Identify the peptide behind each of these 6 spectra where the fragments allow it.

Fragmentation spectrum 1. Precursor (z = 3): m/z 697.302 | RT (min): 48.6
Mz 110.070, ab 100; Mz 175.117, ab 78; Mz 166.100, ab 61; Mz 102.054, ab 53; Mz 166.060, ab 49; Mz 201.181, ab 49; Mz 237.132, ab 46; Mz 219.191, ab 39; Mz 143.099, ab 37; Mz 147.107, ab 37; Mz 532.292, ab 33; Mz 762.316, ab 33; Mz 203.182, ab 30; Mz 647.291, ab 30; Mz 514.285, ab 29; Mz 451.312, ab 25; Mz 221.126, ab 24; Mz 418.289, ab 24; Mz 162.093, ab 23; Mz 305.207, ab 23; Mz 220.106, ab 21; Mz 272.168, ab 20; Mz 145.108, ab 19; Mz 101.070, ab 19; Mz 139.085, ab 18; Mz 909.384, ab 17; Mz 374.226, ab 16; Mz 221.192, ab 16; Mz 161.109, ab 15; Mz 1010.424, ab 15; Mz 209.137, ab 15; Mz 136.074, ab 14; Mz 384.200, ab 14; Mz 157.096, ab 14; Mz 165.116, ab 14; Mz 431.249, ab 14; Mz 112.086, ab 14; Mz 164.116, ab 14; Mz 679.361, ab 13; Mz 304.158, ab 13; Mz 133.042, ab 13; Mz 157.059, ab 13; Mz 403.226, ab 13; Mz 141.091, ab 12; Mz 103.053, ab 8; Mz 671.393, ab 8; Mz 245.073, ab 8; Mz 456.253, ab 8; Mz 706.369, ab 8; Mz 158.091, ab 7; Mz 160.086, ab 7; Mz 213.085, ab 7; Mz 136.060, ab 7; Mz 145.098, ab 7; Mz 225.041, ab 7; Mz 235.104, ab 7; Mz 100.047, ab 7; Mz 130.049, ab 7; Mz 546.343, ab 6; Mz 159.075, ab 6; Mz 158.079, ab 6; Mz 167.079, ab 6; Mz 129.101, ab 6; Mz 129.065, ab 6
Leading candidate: [iTRAQ8plex]-S[Phospho]GTFSSETFDDEVER
Confidence in the match: more likely than not
Other contenders: [iTRAQ8plex]-SGT[Phospho]FSSETFDDEVER (less likely); [iTRAQ8plex]-SGTFS[Phospho]SETFDDEVER (less likely)
These differ only in where the modification sits.
Species: Drosophila melanogaster
Fragment ions for the first candidate: 102.054 (imm E) | 112.086 (imm R-NH3) | 158.091 (y1-NH3) | 175.117 (y1) | 304.158 (y2) | 305.207 (tag ion) | 403.226 (y3) | 431.249 (b2-H3PO4) | 532.292 (b3-H3PO4) | 647.291 (y5) | 679.361 (b4-H3PO4) | 762.316 (y6) | 909.384 (y7) | 1010.424 (y8)

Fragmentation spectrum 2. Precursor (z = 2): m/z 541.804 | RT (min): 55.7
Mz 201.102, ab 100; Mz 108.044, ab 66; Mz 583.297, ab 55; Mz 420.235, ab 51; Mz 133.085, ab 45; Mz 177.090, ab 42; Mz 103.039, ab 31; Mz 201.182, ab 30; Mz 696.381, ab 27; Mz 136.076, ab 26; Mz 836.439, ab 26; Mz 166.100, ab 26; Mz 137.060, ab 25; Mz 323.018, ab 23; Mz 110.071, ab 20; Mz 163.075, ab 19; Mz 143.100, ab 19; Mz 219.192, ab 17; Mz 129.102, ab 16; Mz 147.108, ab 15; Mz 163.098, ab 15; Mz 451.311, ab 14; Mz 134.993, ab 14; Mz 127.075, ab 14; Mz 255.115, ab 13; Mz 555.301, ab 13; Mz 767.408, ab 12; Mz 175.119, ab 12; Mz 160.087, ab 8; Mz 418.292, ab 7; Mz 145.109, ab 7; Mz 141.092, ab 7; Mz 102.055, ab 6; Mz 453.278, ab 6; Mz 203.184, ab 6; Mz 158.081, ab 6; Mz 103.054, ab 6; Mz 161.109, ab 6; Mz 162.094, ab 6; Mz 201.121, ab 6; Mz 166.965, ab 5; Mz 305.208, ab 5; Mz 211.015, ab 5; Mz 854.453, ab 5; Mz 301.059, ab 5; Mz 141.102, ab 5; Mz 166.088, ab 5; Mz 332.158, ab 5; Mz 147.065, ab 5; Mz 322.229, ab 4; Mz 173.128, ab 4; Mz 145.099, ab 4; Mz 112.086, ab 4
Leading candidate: [iTRAQ8plex]-DYLASIP
Confidence in the match: highly likely
Other contenders: none
Elemental formula: C43[13C]7H79N10[15N]O15; Species: Drosophila melanogaster
Fragment ions: 136.076 (imm Y) | 420.235 (b1) | 555.301 (a2) | 583.297 (b2) | 696.381 (b3) | 836.439 (b5-H2O) | 854.453 (b5)

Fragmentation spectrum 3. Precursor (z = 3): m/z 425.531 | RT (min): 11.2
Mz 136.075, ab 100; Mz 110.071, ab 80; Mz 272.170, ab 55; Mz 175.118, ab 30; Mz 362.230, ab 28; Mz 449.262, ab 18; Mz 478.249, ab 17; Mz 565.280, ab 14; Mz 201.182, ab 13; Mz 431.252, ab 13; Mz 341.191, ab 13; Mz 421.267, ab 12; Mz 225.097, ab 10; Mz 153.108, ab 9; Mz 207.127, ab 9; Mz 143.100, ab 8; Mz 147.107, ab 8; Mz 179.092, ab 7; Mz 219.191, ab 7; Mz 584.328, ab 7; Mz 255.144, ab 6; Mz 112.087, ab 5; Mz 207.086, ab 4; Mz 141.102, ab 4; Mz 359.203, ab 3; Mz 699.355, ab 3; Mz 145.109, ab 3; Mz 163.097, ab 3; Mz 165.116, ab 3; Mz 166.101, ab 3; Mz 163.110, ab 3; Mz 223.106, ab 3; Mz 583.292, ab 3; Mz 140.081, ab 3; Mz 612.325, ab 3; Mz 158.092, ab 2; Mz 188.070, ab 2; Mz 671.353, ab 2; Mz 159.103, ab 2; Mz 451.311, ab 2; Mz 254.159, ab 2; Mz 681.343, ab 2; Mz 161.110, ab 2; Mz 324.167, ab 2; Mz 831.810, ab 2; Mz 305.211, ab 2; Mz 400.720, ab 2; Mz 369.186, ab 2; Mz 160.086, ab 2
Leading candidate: [iTRAQ8plex]-GSYSHS[Phospho]PR
Confidence in the match: almost certain
Other contenders: none
Elemental formula: C44[13C]7H80N16[15N]O19P; Species: Drosophila melanogaster
Fragment ions: 110.071 (imm H) | 112.087 (imm R-NH3) | 136.075 (imm Y) | 158.092 (y1-NH3) | 175.118 (y1) | 207.086 (internal-SH-H2O) | 225.097 (internal-SH) | 254.159 (y2-H2O) | 255.144 (y2-NH3) | 272.170 (y2) | 305.211 (tag ion) | 341.191 (y3-H3PO4) | 362.230 (b1) | 421.267 (a2) | 431.252 (b2-H2O) | 449.262 (b2) | 478.249 (y4-H3PO4) | 565.280 (y5-H3PO4) | 584.328 (a3) | 612.325 (b3) | 681.343 (b4-H2O) | 699.355 (b4)

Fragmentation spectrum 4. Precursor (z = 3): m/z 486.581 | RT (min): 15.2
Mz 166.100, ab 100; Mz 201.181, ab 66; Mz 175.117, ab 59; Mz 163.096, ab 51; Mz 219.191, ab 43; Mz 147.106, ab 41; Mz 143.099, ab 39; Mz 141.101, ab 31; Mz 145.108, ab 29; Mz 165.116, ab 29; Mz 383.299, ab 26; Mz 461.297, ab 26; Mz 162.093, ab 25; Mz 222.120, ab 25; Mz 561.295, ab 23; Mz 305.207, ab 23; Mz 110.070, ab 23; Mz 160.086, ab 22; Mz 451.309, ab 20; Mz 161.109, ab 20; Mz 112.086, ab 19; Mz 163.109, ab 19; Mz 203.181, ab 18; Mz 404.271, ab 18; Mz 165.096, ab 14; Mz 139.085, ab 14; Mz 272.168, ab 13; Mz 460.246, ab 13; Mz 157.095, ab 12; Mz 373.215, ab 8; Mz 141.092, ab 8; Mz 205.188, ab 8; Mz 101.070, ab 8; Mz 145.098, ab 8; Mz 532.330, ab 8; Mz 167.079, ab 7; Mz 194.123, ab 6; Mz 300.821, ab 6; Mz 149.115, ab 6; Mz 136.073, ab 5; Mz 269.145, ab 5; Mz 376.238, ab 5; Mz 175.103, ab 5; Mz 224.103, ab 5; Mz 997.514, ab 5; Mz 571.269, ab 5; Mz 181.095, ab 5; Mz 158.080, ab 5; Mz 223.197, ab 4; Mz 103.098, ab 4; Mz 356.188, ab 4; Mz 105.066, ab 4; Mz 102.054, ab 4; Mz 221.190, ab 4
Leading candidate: [iTRAQ8plex]-VGATS[Phospho]PTSPTR
Confidence in the match: highly likely
Other contenders: [iTRAQ8plex]-VGAT[Phospho]SPTSPTR (less likely)
These differ only in where the modification sits.
Elemental formula: C51[13C]7H101N17[15N]O23P; Species: Drosophila melanogaster
Fragment ions for the first candidate: 112.086 (imm R-NH3) | 175.117 (y1) | 305.207 (tag ion) | 356.188 (y3-NH3) | 373.215 (y3) | 404.271 (b1) | 460.246 (y4) | 461.297 (b2) | 532.330 (b3) | 561.295 (y5)

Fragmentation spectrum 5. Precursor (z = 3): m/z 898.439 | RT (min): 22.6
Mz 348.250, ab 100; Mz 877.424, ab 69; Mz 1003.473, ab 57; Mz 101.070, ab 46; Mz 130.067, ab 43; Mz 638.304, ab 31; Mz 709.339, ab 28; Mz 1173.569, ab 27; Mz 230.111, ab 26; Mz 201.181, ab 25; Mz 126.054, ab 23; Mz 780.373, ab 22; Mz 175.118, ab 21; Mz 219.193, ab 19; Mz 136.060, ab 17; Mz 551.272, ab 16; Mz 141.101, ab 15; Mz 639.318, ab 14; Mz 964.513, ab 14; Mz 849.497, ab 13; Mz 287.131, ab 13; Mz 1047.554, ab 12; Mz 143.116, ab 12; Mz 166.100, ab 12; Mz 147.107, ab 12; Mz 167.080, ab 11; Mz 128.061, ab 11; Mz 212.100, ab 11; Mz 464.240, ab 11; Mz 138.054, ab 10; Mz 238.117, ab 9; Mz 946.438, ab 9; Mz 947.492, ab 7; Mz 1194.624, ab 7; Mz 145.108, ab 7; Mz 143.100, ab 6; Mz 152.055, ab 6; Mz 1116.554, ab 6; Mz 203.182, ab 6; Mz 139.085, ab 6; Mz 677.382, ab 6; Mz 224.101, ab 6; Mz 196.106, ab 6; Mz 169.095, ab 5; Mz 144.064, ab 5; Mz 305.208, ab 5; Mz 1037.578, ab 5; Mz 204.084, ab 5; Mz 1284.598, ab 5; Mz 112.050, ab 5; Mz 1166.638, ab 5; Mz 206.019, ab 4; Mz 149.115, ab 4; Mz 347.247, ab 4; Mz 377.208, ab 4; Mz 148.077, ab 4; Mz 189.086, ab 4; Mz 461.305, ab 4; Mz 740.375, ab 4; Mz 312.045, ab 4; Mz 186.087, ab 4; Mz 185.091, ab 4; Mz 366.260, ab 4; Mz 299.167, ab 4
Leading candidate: [iTRAQ8plex]-RSETVSTQTQGLGS[Phospho]PAASSSTTR
Confidence in the match: almost certain
Other contenders: none
Elemental formula: C98[13C]7H182N34[15N]O45P
Fragment ions: 101.070 (imm Q) | 175.118 (y1) | 212.100 (internal-AAS-H2O) | 230.111 (internal-AAS) | 287.131 (internal-TQG) | 299.167 (internal-QGL) | 305.208 (tag ion) | 377.208 (y3) | 461.305 (b1) | 464.240 (y4) | 551.272 (y5) | 638.304 (y6) | 639.318 (b9-NH3++) | 677.382 (b3) | 709.339 (y7) | 740.375 (b11++) | 780.373 (y8) | 877.424 (y9) | 946.438 (y10-H3PO4) | 947.492 (b6-NH3) | 964.513 (b6) | 1003.473 (y11-H3PO4) | 1047.554 (b7-H2O) | 1116.554 (y12-H3PO4) | 1173.569 (y13-H3PO4)

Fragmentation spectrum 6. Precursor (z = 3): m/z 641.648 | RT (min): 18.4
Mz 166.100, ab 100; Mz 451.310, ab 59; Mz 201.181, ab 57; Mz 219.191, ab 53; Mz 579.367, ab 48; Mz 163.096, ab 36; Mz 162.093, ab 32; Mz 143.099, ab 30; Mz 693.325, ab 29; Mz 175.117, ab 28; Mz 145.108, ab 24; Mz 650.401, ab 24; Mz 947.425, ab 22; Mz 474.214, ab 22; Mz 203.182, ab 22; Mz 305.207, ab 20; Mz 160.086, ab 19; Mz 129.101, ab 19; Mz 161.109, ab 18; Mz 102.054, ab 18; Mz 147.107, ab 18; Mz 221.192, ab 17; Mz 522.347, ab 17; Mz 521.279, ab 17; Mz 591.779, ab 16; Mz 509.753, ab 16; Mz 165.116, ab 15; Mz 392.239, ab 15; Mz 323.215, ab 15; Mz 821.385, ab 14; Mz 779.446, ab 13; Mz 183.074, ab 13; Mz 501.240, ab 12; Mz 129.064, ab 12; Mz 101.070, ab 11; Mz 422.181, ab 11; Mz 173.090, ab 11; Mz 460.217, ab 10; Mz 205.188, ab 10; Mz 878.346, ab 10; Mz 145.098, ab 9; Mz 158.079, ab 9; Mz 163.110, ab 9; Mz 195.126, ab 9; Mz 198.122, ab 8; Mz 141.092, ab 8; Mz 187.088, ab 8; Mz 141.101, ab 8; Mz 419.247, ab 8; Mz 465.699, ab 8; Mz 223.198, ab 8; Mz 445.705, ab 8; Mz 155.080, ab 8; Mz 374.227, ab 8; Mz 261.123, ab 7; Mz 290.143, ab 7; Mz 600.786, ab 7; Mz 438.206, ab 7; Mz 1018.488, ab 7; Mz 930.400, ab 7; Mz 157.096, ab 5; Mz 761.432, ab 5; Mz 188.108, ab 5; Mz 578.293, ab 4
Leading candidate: [iTRAQ8plex]-SEGDQS[Phospho]GVEAGAK[iTRAQ8plex]
Confidence in the match: almost certain
Other contenders: none
Elemental formula: C62[13C]14H128N21[15N]2O32P; Species: Drosophila melanogaster
Fragment ions: 101.070 (imm Q) | 102.054 (imm E) | 305.207 (tag ion) | 392.239 (b1) | 451.310 (y1) | 521.279 (b2) | 522.347 (y2) | 578.293 (b3) | 579.367 (y3) | 650.401 (y4) | 693.325 (b4) | 761.432 (y5-H2O) | 779.446 (y5) | 821.385 (b5) | 947.425 (b7-H3PO4)

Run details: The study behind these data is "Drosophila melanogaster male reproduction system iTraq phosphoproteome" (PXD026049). Sample: Drosophila melanogaster. Recorded for this sample: material: male reproductive system (testis, accessory gland, ejaculatory duct, ejaculatory bulb); extract: TiO2 phosphopeptide enrichment; mixed conditions: Wolbachia wMel-infected and uninfected males, 3 replicates each. Digest: trypsin. Instrument: Q Exactive HF (fragmentation by HCD).